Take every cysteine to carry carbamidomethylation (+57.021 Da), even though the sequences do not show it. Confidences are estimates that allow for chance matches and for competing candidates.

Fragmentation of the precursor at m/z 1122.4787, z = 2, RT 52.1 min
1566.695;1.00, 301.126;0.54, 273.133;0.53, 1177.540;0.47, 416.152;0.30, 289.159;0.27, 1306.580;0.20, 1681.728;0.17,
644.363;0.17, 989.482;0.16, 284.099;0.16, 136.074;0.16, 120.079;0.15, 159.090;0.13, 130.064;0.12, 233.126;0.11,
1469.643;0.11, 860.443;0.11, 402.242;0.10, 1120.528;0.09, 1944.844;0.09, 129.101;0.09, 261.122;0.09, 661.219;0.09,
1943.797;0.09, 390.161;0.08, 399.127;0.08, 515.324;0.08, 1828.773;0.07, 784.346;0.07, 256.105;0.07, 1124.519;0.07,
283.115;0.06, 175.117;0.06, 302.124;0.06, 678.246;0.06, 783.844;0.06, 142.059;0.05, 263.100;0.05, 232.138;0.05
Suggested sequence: NWDFDPYEGMETDELIGGR
Certainty: very strong, 99%
Modifications: none
Calculated monoisotopic mass: 2242.9477 Da
Intensity explained: 92%
Order not shown by the fragments: N1-W2, T12-D13
Interpreted peaks:
1566.695;1.00 = y14, 301.126;0.54 = b2, 273.133;0.53 = a2, 1177.540;0.47 = y11, 416.152;0.30 = b3, 289.159;0.27 = y3, 1306.580;0.20 = y12, 1681.728;0.17 = y15,
644.363;0.17 = y6, 989.482;0.16 = y9, 284.099;0.16 = b2-NH3, 136.074;0.16 = imm(Y), 120.079;0.15 = imm(F), 159.090;0.13 = imm(W), 130.064;0.12 = ?, 233.126;0.11 = int. PY-CO,
1469.643;0.11 = y13, 860.443;0.11 = y8, 402.242;0.10 = y4, 1120.528;0.09 = y10, 1944.844;0.09 = ?, 129.101;0.09 = ?, 261.122;0.09 = int. PY, 661.219;0.09 = b5-NH3,
1943.797;0.09 = y17, 390.161;0.08 = int. PYE, 399.127;0.08 = b3-NH3, 515.324;0.08 = y5, 1828.773;0.07 = y16, 784.346;0.07 = y14++ isotope, 256.105;0.07 = ?, 1124.519;0.07 = ?,
283.115;0.06 = b2-H2O, 175.117;0.06 = y1, 302.124;0.06 = ?, 678.246;0.06 = b5, 783.844;0.06 = y14++, 142.059;0.05 = ?, 263.100;0.05 = int. DF, 232.138;0.05 = y2

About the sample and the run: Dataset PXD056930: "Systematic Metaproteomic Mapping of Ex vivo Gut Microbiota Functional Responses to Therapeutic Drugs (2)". Conditions of this sample: organism: human gut metagenome; material: feces (ex vivo cultured gut microbiota). Enzyme used for proteolysis: trypsin. Fragmentation: HCD; instrument: Orbitrap Exploris 480.